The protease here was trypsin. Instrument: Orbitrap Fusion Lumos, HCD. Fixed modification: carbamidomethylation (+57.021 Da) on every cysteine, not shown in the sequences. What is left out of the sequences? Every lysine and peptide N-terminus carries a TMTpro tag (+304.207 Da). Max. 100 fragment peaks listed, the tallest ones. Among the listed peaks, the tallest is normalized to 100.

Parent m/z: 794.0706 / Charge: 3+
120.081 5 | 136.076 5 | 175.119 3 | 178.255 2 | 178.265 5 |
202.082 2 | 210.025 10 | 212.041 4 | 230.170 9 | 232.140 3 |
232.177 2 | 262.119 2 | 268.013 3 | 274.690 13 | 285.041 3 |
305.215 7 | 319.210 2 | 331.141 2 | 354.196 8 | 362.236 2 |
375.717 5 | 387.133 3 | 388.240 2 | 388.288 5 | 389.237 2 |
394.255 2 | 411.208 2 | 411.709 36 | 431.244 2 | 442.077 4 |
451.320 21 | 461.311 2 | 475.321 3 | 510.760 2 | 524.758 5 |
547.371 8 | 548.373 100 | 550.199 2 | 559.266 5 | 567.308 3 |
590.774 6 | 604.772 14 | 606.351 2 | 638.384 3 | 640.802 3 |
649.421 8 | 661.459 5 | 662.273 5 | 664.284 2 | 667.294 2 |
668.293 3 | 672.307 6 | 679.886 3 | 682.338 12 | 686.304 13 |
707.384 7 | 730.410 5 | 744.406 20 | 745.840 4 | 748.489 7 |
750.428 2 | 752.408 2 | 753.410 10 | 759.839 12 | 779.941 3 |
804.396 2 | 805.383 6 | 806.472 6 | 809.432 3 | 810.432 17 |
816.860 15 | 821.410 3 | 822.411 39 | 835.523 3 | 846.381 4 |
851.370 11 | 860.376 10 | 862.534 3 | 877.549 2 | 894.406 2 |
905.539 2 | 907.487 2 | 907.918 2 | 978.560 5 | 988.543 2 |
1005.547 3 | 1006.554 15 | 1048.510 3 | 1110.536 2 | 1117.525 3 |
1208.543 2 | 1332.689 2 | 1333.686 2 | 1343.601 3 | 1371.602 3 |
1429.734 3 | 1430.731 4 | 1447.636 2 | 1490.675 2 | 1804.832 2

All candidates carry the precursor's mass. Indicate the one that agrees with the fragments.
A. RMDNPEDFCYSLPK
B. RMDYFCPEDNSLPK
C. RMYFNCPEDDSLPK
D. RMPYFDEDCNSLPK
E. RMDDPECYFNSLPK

Best fit: E
The number of matched b and y ions is 12 for A, 13 for B, 9 for C, 10 for D and 20 for E.

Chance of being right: 99%
Assignments:
120.081 imm F
136.076 imm Y
202.082 int. NS
262.119 int. FN
274.690 y2 2+
305.215 cleaved tag
354.196 b3 2+
387.133 int. PEC
411.709 b4 2+
451.320 y1
524.758 b6 2+
548.373 y2
550.199 int. PECY
604.772 b7 2+
661.459 y3
686.304 b8 2+
707.384 b3
748.489 y4
759.839 b9 2+
804.396 b4-H2O
805.383 b4-NH3
816.860 b10 2+
822.411 b4
851.370 b11-H2O 2+
860.376 b11 2+
862.534 y5
907.918 b12-H2O 2+
1048.510 b6
1208.543 b7
1332.689 y8
1333.686 y8 isotope
1343.601 a8
1371.602 b8